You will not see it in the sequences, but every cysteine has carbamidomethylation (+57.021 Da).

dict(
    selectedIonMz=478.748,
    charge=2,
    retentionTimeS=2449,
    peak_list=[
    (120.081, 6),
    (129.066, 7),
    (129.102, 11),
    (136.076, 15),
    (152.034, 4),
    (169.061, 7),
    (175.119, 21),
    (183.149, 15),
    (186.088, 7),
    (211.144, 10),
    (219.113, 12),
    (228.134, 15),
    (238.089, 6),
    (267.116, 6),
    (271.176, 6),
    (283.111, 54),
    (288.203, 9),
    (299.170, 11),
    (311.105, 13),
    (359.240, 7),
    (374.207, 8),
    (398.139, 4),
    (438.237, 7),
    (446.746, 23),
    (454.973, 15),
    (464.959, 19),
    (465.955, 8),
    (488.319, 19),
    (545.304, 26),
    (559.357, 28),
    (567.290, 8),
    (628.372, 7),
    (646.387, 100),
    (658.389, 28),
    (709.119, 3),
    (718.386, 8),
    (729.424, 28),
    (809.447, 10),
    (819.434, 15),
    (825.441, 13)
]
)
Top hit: M(+15.99)YSASLLR
Assignment confidence: 0.99
Alternative assignments: none
Modified residues: oxidation on M1; Calculated mass: 955.4797 Da; Share of listed intensity explained: 50%; Backbone bonds with an ion: 6 of 7; Source protein: Mitotic checkpoint serine/threonine-protein kinase BUB1 (BUB1, O43683); Position in protein: 670-677; Taxon: Homo sapiens; Order not fixed by the main ion series: S5-L6
Ion assignments:
646.387	y6+
283.111	a2+
559.357	y5+
446.746	parent-CH4SO++
175.119	y1+
488.319	y4+
136.076	imm Y
311.105	b2+
809.447	y7+
288.203	y2+
628.372	y6-H2O+
271.176	y2-NH3+
398.139	b3+

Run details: Sample from Homo sapiens. Which fragmentation method? HCD.